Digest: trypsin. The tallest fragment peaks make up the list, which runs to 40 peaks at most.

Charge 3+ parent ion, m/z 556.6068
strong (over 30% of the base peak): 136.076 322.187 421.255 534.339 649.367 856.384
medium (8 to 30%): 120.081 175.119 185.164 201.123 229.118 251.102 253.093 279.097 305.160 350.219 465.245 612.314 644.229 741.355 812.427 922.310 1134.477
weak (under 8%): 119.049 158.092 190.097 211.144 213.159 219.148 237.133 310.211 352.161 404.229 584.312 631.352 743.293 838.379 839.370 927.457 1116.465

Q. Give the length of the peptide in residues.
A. 13 residues.

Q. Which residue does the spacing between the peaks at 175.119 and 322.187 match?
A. Here the gap is 147.068, a match for phenylalanine (F) with its residue mass of 147.068.

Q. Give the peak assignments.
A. {"175.12": "y1", "322.19": "y2", "421.26": "y3", "534.34": "y4", "649.37": "y5", "812.43": "y6", "927.46": "y7", "213.16": "b2", "350.22": "b3", "465.25": "b4", "612.31": "b5", "741.36": "b6", "856.38": "b7", "1134.48": "b9", "158.09": "y1-NH3", "305.16": "y2-NH3", "404.23": "y3-NH3", "631.35": "y5-H2O", "838.38": "b7-H2O", "1116.47": "b9-H2O", "185.16": "a2", "201.12": "int DL-CO", "229.12": "int DL", "237.13": "int VH", "251.10": "int DY-CO", "253.09": "int HD", "279.10": "int DY", "352.16": "int VHD", "120.08": "imm(F)", "136.08": "imm(Y)"}

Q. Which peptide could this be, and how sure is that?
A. IVHDFEDYDLVFR (secure, 99%)

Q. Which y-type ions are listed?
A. y1, y2, y3, y4, y5, y6 and y7.

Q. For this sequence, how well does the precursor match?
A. The deviation from the calculated m/z of 556.6070 is -0.3 ppm.

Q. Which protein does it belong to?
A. adenosylmethionine decarboxylase (SMACR_03157, A0A8S8ZY19), residues 472 to 484.

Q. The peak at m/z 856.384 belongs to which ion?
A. It is b7 at m/z 856.384: the first 7 residues (IVHDFED), charge 1+.